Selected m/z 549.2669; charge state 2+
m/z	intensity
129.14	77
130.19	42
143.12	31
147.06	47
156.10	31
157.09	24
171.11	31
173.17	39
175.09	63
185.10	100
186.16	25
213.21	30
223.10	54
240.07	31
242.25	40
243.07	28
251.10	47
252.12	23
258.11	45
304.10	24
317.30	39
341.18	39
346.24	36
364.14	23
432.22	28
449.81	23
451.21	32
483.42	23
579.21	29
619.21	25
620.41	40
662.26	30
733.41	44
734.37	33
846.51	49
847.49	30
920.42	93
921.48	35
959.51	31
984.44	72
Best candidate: IGSNFM[Oxidation]DGLK (prob. 99%)
Chemical formula: C47H76N12O16S | Error: -2.8 ppm | Cleavages seen: 8 of 9 | Organism: Rattus norvegicus | Order not shown by the fragments: G8-L9
Peak identities: 129.14 = y1-H2O, 143.12 = a2, 147.06 = y1, 171.11 = b2, 240.07 = b3-H2O, 242.25 = y2-H2O, 258.11 = b3, 317.30 = y3, 364.14 = y6^2+, 432.22 = y4, 579.21 = y5, 984.44 = y9

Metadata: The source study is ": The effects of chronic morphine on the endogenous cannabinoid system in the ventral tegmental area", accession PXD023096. This one is from Rattus norvegicus. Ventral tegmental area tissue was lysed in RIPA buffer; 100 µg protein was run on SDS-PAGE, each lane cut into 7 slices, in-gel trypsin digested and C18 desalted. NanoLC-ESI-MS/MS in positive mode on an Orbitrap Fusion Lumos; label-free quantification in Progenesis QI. Experimental condition: strain: Sprague Dawley; material: ventral tegmental area tissue; extract: RIPA lysate, SDS-PAGE in-gel trypsin digest. Spectrometer: Orbitrap Fusion Lumos. Fragment tolerance: 0.5 m/z.